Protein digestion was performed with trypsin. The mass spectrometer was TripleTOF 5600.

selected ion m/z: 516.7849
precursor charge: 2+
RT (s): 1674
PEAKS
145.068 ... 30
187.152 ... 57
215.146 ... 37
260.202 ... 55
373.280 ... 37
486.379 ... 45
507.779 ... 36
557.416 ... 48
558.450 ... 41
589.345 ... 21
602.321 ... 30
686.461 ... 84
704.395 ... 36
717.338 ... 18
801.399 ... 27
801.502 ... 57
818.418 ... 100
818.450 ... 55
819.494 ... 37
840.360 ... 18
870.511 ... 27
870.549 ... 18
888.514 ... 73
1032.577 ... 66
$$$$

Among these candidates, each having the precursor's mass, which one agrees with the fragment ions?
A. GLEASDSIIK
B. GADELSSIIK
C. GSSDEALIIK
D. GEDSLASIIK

Best fit: C
b and y ions with a match: 2 for A, 2 for B, 7 for C and 2 for D.

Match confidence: 99%
Fragment annotation: 145.068 (b2) | 260.202 (y2) | 373.280 (y3) | 486.379 (y4) | 507.779 (precursor-18^2) | 557.416 (y5) | 686.461 (y6) | 801.502 (y7) | 870.511 (y8-18) | 888.514 (y8) | 1032.577 (precursor)